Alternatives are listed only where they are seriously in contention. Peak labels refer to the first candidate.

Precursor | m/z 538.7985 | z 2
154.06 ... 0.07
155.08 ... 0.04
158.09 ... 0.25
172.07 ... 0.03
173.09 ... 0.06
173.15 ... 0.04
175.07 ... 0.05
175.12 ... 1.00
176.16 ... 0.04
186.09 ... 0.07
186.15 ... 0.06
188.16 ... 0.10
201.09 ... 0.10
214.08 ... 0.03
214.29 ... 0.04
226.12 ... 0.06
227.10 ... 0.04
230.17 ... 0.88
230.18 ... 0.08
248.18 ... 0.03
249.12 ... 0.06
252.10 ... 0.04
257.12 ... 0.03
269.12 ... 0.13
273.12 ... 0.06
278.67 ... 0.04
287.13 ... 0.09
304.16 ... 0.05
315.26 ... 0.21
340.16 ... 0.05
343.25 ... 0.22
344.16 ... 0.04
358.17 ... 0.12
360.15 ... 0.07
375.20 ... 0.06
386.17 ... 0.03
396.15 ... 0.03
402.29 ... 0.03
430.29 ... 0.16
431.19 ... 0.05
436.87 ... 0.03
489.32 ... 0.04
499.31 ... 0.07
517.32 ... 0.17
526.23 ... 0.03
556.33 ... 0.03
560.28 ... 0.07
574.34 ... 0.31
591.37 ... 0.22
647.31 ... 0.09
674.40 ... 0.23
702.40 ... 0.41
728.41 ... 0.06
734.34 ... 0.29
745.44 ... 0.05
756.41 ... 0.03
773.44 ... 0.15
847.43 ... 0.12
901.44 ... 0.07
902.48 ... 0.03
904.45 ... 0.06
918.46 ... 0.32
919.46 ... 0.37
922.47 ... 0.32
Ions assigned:
158.09 → y1-NH3
173.09 → internal-AE-CO
175.07 → internal-SS
175.12 → y1
186.09 → internal-GQ
201.09 → internal-AE
230.17 → cleaved tag
257.12 → internal-GQA
273.12 → internal-SGQ
287.13 → y2-NH3
304.16 → y2
315.26 → a1
343.25 → b1
344.16 → internal-SGQA
358.17 → y3-NH3
360.15 → internal-SSGQ
375.20 → y3
386.17 → internal-GQAE
402.29 → a2
430.29 → b2
489.32 → a3
499.31 → b3-H2O
517.32 → b3
556.33 → b4-H2O
560.28 → y5
574.34 → b4
647.31 → y6
674.40 → a5
702.40 → b5
734.34 → y7
745.44 → a6
756.41 → b6-NH3
773.44 → b6
902.48 → b7
Peptide call: [TMT6plex]-LSSGQAER (99%)
Molecular formula: C41[13C]4H78N13[15N]O16
Calculated mass: 1075.5825 Da
Precursor error: -0.0 ppm
Cleavages seen: 7 of 7
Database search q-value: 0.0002
Source protein: G protein-regulated inducer of neurite outgrowth 1 (Gprin1, Q3UNH4)
Location: 376-383
Organism: Mus musculus
Precursor neutral mass: 1075.582 Da

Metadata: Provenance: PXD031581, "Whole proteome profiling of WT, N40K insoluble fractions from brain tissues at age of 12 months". The sample analysed here came from Mus musculus. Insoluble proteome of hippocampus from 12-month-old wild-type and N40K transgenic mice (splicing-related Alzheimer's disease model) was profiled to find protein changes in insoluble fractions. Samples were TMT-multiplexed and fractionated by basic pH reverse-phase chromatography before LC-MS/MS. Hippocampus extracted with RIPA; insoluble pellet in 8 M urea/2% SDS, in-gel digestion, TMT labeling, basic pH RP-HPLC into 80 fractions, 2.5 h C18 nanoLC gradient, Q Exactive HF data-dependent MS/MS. Sample conditions: run type: fraction series; material: hippocampus; time: 12 months of age; extract: RIPA-insoluble fraction (8 M urea, 2% SDS); tmt mix: wild type and N40K transgenic; fraction: 36. The digesting enzyme was trypsin. For these measurements the instrument was Q Exactive HF and fragmentation was done by HCD.